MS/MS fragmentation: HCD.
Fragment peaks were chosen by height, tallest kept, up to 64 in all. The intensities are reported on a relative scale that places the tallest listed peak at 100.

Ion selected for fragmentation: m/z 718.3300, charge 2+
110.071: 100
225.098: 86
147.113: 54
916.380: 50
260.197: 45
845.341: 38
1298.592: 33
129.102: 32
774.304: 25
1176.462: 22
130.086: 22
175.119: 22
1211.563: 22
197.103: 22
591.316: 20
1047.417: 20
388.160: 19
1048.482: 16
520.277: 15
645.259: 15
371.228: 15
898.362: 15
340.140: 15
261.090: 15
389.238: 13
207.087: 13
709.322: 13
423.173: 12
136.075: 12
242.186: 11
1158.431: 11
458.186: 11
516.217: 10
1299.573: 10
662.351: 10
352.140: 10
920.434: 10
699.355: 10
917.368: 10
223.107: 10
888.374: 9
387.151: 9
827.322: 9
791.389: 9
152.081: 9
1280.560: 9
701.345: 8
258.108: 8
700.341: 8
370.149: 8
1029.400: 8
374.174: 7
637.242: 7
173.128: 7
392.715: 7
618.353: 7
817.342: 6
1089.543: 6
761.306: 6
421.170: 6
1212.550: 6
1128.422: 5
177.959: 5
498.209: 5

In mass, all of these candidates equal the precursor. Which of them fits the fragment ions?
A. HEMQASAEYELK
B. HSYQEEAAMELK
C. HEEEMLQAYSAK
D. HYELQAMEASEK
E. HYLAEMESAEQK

HSYQEEAAMELK, choice B. Ion matches (b and y): 6 for A, 21 for B, 2 for C, 2 for D and 2 for E.

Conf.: confident
Matched peaks: 110.071 immonium H, 129.102 y1-18, 130.086 y1-17, 136.075 immonium Y, 147.113 y1, 197.103 a2, 207.087 b2-18, 225.098 b2, 242.186 y2-18, 258.108 internal QE, 260.197 y2, 261.090 internal ME, 370.149 b3-18, 371.228 y3-18, 374.174 internal MEL, 387.151 internal QEE, 388.160 b3, 389.238 y3, 421.170 internal YQE, 423.173 b7(2+), 458.186 internal QEEA, 498.209 b4-18, 516.217 b4, 520.277 y4, 591.316 y5, 645.259 b5, 662.351 y6, 709.322 precursor-18(2+), 774.304 b6, 791.389 y7, 817.342 a7, 827.322 b7-18, 845.341 b7, 898.362 b8-18, 916.380 b8, 920.434 y8, 1029.400 b9-18, 1047.417 b9, 1048.482 y9, 1176.462 b10, 1211.563 y10, 1280.560 y11-18, 1298.592 y11